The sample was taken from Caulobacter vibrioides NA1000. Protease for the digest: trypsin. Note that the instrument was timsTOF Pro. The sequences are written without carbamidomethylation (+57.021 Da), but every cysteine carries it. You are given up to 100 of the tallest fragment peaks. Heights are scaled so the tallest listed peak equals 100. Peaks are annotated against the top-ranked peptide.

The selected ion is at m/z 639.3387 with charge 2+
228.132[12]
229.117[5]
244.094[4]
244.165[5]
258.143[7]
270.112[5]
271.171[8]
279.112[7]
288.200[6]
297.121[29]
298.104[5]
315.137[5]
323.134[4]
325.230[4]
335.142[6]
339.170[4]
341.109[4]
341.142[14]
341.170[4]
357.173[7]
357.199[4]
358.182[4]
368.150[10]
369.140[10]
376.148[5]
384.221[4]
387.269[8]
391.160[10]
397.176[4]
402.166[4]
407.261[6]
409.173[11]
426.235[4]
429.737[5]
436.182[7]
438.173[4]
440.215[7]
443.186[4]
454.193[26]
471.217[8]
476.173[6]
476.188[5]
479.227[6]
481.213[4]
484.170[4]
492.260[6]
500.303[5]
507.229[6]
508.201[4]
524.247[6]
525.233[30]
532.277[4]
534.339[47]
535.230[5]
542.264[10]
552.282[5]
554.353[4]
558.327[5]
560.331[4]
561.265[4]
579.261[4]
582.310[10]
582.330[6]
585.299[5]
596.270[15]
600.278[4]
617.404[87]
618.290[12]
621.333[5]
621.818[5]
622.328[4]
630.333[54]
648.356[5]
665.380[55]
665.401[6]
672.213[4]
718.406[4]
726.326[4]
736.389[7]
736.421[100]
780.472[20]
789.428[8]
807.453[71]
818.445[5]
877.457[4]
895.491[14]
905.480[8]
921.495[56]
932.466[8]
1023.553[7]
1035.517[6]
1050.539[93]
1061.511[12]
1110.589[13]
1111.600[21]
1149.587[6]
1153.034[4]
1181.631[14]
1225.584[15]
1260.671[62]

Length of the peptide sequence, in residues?
It has 11 residues.

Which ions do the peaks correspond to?
b2 = 228.132, int. VE = 229.117, int. EN = 244.094, y2-NH3 = 271.171, y2 = 288.200, b3-H2O = 339.170, b3 = 357.173, y3 = 387.269, b4-NH3 = 454.193, b4 = 471.217, b5-H2O = 524.247, b5-NH3 = 525.233, y4 = 534.339, b5 = 542.264, b6-NH3 = 596.270, parent-H2O 2+ = 630.333, y5-NH3 = 648.356, y5 = 665.380, b7-H2O = 726.326, y6 = 736.421, y7 = 807.453, y8 = 921.495, y9 = 1050.539, y10 = 1149.587

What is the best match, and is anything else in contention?
QVENAAMFVLR
Match confidence: 99%
Could also be: none found